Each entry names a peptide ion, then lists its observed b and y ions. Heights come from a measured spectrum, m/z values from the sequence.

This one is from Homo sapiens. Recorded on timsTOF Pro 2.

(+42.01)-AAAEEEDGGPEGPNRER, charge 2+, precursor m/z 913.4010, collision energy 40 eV
256.129 <100> [b3] 385.172 <65> [b4] 643.257 <33> [b6] 728.380 <56> [y6] 1011.497 <26> [y9] 1068.518 <66> [y10]

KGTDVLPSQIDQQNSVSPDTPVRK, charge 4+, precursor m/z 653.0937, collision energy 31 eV
303.214 <31> [y2] 402.198 <40> [b4] 450.251 <25> [y8^2] 499.335 <53> [y4] 501.267 <39> [b5] 543.301 <37> [y10^2] 600.323 <36> [y11^2] 600.383 <58> [y5] 614.351 <100> [b6] 664.352 <41> [y12^2]
715.410 <30> [y6] 728.381 <68> [y13^2] 785.895 <56> [y14^2] 798.436 <38> [b8] 812.462 <31> [y7] 842.437 <65> [y15^2] 899.453 <48> [b17^2] 899.495 <58> [y8] 926.494 <40> [b9] 949.982 <41> [y17^2]
998.563 <26> [y9] 1085.595 <34> [y10] 1154.605 <27> [b11] 1199.638 <25> [y11] 1282.664 <19> [b12] 1455.755 <25> [y13]

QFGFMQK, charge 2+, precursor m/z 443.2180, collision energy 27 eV
275.171 <27> [y2] 333.156 <26> [b3] 406.212 <69> [y3] 480.224 <20> [b4] 553.280 <30> [y4] 610.302 <100> [y5] 611.265 <13> [b5] 739.323 <14> [b6] 757.370 <30> [y6]

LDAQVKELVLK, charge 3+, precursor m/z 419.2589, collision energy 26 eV
260.197 <100> [y2] 449.256 <87> [b8^2] 472.349 <57> [y4] 527.282 <94> [b5] 555.332 <60> [b10^2] 571.843 <98> [y10^2] 601.392 <73> [y5] 729.487 <66> [y6] 784.420 <22> [b7] 828.555 <71> [y7]
897.504 <13> [b8] 956.614 <66> [y8] 1027.651 <98> [y9]

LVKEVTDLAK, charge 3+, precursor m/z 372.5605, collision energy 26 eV
218.150 <62> [y2] 331.234 <44> [y3] 446.261 <57> [y4] 452.261 <56> [y8^2] 470.297 <71> [b4] 547.309 <63> [y5] 569.366 <38> [b5] 646.377 <49> [y6] 775.420 <100> [y7] 785.440 <30> [b7]
903.515 <69> [y8]

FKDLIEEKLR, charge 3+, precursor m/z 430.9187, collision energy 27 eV
273.174 <21> [y4^2] 276.171 <27> [b2] 288.203 <13> [y2] 391.198 <28> [b3] 394.237 <16> [y6^2] 416.298 <16> [y3] 450.779 <25> [y7^2] 502.277 <11> [b8^2] 504.282 <12> [b4] 508.293 <13> [y8^2]
545.341 <17> [y4] 572.340 <10> [y9^2] 674.383 <100> [y5] 746.408 <8> [b6] 787.467 <37> [y6] 900.551 <4> [y7] 1015.578 <13> [y8]

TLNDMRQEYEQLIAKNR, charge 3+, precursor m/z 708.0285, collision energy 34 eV
357.735 <75> [y6^2] 417.257 <36> [y3] 421.764 <60> [y7^2] 444.209 <34> [b4] 488.294 <15> [y4] 494.729 <69> [b8^2] 567.817 <39> [y9^2] 576.261 <36> [b9^2] 601.378 <100> [y5] 640.782 <47> [b10^2]
714.462 <45> [y6] 839.938 <47> [y13^2] 842.521 <43> [y7] 917.462 <22> [b15^2] 954.473 <36> [y15^2] 971.563 <36> [y8] 988.452 <56> [b8] 1011.015 <26> [y16^2] 1134.627 <35> [y9] 1280.558 <31> [b10]
1408.616 <5> [b11]

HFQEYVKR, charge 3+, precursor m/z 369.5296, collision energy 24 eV
285.135 <93> [b2] 402.282 <49> [y3] 542.236 <71> [b4] 565.346 <100> [y4] 705.299 <57> [b5] 822.447 <62> [y6]

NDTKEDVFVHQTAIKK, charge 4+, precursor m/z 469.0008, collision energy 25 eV
275.208 <43> [y2] 331.125 <34> [b3] 388.292 <57> [y3] 413.251 <66> [y7^2] 459.220 <34> [b4] 459.329 <29> [y4] 462.785 <60> [y8^2] 536.319 <100> [y9^2] 560.377 <37> [y5] 585.853 <26> [y10^2]
593.280 <52> [b10^2] 643.367 <48> [y11^2] 657.310 <20> [b11^2] 688.435 <49> [y6] 703.289 <19> [b6] 707.833 <43> [b12^2] 707.888 <42> [y12^2] 771.936 <32> [y13^2] 802.358 <21> [b7] 825.494 <24> [y7]
924.562 <32> [y8] 1071.631 <18> [y9]

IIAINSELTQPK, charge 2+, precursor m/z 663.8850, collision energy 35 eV
227.175 <44> [b2] 244.166 <85> [y2] 298.213 <65> [b3] 372.224 <65> [y3] 473.272 <61> [y4] 525.340 <33> [b5] 586.356 <87> [y5] 802.430 <58> [y7] 916.473 <96> [y8] 1029.557 <100> [y9]
1100.595 <96> [y10] 1213.679 <19> [y11]

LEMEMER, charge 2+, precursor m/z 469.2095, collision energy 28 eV
243.134 <10> [b2] 435.202 <13> [y3] 503.217 <8> [b4] 564.245 <22> [y4] 695.285 <100> [y5] 824.328 <26> [y6]

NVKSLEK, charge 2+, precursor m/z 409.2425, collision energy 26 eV
276.155 <50> [y2] 389.239 <34> [y3] 429.246 <22> [b4] 476.271 <43> [y4] 604.366 <100> [y5] 703.435 <40> [y6]

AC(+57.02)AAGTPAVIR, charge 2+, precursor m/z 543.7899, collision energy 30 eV
232.075 <29> [b2] 303.112 <19> [b3] 431.171 <6> [b5] 458.309 <28> [y4] 532.218 <14> [b6] 555.361 <67> [y5] 656.409 <12> [y6] 700.308 <15> [b8] 713.430 <100> [y7] 784.468 <34> [y8]
855.505 <62> [y9] 1015.535 <3> [y10]

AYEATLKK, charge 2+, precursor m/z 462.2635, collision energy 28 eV
275.208 <9> [y2] 364.150 <11> [b3] 388.292 <10> [y3] 435.187 <8> [b4] 489.340 <12> [y4] 536.235 <5> [b5] 560.377 <33> [y5] 689.419 <100> [y6] 852.483 <27> [y7]